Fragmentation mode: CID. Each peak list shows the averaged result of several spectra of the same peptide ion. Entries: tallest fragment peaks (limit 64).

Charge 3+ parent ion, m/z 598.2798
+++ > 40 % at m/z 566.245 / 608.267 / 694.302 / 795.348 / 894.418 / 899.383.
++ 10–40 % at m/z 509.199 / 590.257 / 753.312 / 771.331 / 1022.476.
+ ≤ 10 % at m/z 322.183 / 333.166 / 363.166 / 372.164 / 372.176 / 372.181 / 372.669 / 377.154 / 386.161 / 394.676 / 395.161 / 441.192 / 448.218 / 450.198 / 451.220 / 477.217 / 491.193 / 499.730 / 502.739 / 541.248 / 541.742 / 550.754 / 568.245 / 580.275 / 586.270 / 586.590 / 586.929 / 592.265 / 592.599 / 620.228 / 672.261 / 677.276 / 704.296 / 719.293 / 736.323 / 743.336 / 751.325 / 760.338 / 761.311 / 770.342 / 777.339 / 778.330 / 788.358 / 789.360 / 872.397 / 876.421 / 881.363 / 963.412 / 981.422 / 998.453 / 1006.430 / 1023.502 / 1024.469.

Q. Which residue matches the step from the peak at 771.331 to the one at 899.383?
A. They sit 128.052 apart, and that matches glutamine (Q) (residue mass 128.059).

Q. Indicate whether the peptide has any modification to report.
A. No, there is none to report.

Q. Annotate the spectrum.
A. 322.183 = y2 | 451.220 = y3 | 566.245 = y4 | 694.302 = y5 | 795.348 = y6 | 894.418 = y7 | 1022.476 = y8 | 395.161 = b3 | 509.199 = b4 | 608.267 = b5 | 771.331 = b6 | 386.161 = b6(2+) | 899.383 = b7 | 450.198 = b7(2+) | 998.453 = b8 | 499.730 = b8(2+) | 736.323 = b12(2+) | 677.276 = y5-17 | 777.339 = y6-18 | 778.330 = y6-17 | 876.421 = y7-18 | 502.739 = y8-18(2+) | 377.154 = b3-18 | 491.193 = b4-18 | 590.257 = b5-18 | 753.312 = b6-18 | 881.363 = b7-18 | 441.192 = b7-18(2+) | 981.422 = b8-17 | 541.248 = b9-18(2+) | 541.742 = b9-17(2+) | 580.275 = a5 | 743.336 = a6 | 592.265 = precursor-18(3+) | 592.599 = precursor-17(3+)

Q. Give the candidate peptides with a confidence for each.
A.
1) EQHNVYQVTQDEFR - very high

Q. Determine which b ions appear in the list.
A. b3, b4, b5, b6, b7, b8 and b12.

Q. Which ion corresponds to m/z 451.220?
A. That peak, m/z 451.220, is y3: the last 3 residues (EFR), charge 1+.